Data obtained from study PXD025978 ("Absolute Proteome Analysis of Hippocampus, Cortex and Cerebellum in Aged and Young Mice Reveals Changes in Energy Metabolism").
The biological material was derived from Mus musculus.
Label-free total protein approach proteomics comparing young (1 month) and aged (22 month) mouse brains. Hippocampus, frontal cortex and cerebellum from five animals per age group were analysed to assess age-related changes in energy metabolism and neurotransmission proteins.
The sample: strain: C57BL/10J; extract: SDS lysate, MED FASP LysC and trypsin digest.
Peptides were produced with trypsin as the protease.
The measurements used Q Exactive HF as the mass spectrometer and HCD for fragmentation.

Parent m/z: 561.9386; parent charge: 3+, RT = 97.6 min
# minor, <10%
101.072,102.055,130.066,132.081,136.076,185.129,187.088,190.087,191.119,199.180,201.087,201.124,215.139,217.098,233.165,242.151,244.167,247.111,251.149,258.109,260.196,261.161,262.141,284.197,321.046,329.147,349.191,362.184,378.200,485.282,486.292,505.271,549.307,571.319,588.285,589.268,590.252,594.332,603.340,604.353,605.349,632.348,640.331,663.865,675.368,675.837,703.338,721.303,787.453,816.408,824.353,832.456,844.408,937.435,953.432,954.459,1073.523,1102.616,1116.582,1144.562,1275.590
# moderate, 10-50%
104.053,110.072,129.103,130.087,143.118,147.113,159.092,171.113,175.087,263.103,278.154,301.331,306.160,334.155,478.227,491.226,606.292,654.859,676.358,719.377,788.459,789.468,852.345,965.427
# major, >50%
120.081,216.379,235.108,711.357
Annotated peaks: y(1) +K (147.113); y(2) +M (278.154); y(3) +A (349.191); y(4) +E (478.227); y(5) +Q (606.292); y(6) +L (719.377); y(7) +I (832.456); y(11)++ (640.331); y(12)++ +A (675.837); y(13)++ +A (711.357); b(2) +DF (263.103); b(7) (721.303); b(8) +M (852.345); b(9) +I (965.427); y(1)-H2O (129.103); y(1)-NH3 (130.087); y(5)-H2O (588.285); y(5)-NH3 (589.268); a(2) (235.108); a(8) (824.353); a(9) (937.435); internal EA (201.087); internal LQ (242.151); internal QE (258.109); internal QEA (329.147); imm(Q) (101.072); imm(E) (102.055); imm(M) (104.053); imm(F) (120.081)
Candidates, best first: {"DFAARCGMILQEAMK": "99%"}
PTMs: none | Formula: C71H118N20O21S3 | Theoretical neutral mass: 1682.7943 Da | Mass error: -0.2 ppm | Share of listed intensity explained: 49% | Protein match: Phosphatidylinositol 4-kinase alpha (Pi4ka, E9Q3L2) | Protein positions: 1059-1073 | Measured neutral mass: 1682.794 Da | Stretches of unproven order: D1-F2, R5-G7